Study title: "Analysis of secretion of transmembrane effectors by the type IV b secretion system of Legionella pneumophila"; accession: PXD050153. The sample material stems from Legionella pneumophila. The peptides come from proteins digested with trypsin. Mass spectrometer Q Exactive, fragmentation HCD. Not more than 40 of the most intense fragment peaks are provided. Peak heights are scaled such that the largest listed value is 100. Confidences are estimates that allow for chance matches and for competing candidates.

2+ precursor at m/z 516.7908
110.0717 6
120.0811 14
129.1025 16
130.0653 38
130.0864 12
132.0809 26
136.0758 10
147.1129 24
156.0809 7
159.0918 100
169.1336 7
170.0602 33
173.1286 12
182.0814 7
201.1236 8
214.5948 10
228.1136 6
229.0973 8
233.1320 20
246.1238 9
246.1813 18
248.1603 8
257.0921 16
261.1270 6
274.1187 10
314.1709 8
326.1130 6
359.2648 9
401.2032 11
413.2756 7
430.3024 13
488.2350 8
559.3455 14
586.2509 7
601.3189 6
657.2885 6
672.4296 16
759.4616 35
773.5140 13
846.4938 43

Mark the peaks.
y1-18	129.1025
y1-17	130.0864
y1	147.1129
imm. W	159.0918
internal SL-28	173.1286
internal SL	201.1236
a2	246.1238
y2	246.1813
b2	274.1187
internal LEA	314.1709
y3	359.2648
internal SLEA	401.2032
y4-17	413.2756
y4	430.3024
y5	559.3455
y6	672.4296
y7	759.4616
y8	846.4938

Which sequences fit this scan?
1) WSSLEAIVK - 99%